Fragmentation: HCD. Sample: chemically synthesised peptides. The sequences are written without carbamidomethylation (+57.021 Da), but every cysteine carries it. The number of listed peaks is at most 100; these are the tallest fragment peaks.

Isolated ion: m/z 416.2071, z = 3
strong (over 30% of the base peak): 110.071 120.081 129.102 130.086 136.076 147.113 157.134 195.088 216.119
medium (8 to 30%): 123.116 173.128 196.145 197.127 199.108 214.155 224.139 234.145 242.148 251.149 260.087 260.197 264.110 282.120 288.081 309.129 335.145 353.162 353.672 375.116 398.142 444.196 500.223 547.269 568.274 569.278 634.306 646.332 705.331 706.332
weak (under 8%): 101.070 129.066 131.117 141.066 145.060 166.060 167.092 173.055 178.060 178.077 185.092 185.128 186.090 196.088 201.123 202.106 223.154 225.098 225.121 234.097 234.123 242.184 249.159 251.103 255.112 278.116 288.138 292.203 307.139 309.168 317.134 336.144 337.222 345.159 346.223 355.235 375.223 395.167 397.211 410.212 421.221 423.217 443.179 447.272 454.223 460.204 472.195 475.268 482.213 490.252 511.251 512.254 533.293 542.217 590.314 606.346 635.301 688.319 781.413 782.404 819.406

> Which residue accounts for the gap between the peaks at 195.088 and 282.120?
A residue mass of 87.032, that of serine (S), matches the observed gap of 87.032.

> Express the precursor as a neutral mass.
1245.599 Da [(m/z − 1.00728) × 3].

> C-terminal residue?
It is lysine (K).

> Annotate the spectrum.
147.113  y1 +K
260.197  y2 +L
375.223  y3 +D
490.252  y4 +D
547.269  y5 +G
634.306  y6 +S
195.088  b2 +GH
282.120  b3 +S
500.223  b5 +AF
129.102  y1-H2O
130.086  y1-NH3
264.110  b3-H2O
335.145  b4-H2O
482.213  b5-H2O
167.092  a2
260.087  int SGD
288.081  int GDD
375.116  int SGDD
110.071  imm(H)
120.081  imm(F)

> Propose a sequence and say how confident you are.
GHSAFLSGDDLK
Assignment confidence: confident